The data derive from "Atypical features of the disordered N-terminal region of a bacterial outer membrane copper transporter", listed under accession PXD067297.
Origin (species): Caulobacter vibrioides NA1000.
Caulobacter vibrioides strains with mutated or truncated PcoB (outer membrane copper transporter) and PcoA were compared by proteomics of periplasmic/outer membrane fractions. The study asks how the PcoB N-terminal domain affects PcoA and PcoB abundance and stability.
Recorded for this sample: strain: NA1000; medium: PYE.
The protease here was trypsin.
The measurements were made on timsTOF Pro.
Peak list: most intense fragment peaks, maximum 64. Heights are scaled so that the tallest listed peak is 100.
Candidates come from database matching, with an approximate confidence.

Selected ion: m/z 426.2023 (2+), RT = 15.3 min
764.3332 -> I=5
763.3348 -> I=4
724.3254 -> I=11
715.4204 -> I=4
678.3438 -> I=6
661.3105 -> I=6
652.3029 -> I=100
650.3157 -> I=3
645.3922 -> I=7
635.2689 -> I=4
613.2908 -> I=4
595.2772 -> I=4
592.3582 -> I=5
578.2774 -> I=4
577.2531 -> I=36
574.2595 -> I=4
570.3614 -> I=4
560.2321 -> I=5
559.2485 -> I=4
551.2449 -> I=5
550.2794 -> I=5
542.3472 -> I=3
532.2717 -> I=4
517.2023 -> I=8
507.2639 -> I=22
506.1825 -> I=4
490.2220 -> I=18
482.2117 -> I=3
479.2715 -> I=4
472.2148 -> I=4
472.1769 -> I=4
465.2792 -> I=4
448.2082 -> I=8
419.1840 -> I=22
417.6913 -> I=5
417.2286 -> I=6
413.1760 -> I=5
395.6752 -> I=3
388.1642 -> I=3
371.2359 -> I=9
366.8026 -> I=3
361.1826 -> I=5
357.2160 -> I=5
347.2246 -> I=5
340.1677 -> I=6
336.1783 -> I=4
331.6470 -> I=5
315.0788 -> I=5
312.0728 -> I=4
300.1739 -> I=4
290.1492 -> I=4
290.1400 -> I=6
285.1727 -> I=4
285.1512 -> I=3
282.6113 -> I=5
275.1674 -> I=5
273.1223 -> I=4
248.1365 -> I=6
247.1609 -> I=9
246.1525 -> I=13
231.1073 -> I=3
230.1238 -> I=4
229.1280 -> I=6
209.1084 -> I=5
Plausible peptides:
- AQGFSDAR (prob. 0.99)
Precursor mass error: -3.9 ppm
Bonds covered: 5 of 7
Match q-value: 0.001
Source protein: Carbamoyl phosphate synthase large chain (carB, Q9A4D6)
Protein's organism: Caulobacter vibrioides
Assigned peaks:
a3: 229.13
y2: 246.15
y3: 361.18
prec-NH3^2+: 417.69
y4: 448.21
y5: 595.28
y6-NH3: 635.27
y6: 652.30
y7-NH3: 763.33